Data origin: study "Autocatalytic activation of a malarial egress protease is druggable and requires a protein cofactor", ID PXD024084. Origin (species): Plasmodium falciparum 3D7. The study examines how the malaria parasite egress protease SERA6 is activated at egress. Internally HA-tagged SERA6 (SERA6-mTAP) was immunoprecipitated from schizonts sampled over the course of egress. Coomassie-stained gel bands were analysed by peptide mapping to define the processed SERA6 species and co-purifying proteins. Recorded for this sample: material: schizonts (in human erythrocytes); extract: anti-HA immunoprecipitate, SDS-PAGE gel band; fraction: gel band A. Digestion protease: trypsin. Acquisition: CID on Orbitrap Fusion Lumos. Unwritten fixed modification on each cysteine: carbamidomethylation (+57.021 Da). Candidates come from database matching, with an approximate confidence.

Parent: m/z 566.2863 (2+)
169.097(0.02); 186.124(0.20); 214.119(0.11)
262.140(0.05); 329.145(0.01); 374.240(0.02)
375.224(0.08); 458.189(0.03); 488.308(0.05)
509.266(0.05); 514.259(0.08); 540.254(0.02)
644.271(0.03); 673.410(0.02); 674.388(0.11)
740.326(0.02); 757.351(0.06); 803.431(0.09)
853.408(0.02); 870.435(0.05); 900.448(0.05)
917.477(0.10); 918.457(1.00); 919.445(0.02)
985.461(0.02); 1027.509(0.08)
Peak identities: y2 +N[Deamidated]K = 262.140, y3 +L = 375.224, y4 +I = 488.308, y5 +W = 674.388, y6 +E = 803.431, y7 +D = 918.457, y8++ +V = 509.266, b2 +NV = 214.119, b3 +D = 329.145, b4 +E = 458.189, b5 +W = 644.271, b6 +I = 757.351, b7 +L = 870.435, b8 +N[Deamidated] = 985.461, y7-H2O = 900.448, b6-NH3 = 740.326, b7-NH3 = 853.408, a2 = 186.124
Hits: {"NVDEWILN[Deamidated]K": "high"}
Elemental formula: C51H78N12O17 | Calculated monoisotopic mass: 1130.5608 Da | Precursor error: -2.4 ppm | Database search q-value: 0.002 | Source protein: Serine-repeat antigen protein 6 (SERA6, Q9TY96) | Species: Plasmodium falciparum | Measured neutral mass: 1130.558 Da | Stretches of unproven order: none